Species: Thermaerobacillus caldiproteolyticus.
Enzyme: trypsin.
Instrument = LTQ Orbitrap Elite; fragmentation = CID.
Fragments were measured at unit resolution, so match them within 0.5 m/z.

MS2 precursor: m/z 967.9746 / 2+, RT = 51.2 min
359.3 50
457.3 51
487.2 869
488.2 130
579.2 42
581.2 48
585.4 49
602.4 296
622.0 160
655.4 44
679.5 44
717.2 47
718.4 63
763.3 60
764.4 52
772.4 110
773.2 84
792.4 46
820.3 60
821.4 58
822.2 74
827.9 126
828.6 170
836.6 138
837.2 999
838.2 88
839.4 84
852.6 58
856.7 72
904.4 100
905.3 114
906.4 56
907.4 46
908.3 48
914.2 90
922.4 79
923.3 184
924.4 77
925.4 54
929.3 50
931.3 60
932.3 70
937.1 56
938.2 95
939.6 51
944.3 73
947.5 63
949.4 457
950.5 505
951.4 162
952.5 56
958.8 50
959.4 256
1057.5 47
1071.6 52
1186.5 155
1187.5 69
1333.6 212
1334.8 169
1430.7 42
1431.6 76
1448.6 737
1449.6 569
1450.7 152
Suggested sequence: FDENAC(cam)VIIRDDKSPR, confident, 99%
PTMs: carbamidomethylation on C6
Molecular formula: C81H131N25O28S
Precursor mass error: +1.6 ppm
Share of listed intensity explained: 53%
Observed mass: 1933.935 Da
Annotation:
359.3 y3 +SPR
487.2 y4 +K
602.4 y5 +D
717.2 y6 +D
772.4 y13^2
837.2 y14^2 +E
836.6 b7
949.4 b8 +I
1333.6 b11 +IRD
1448.6 b12 +D
585.4 y5-17
827.9 y14-18^2
931.3 b8-18
932.3 b8-17
1430.7 b12-18
1431.6 b12-17
1449.6 b12 iso1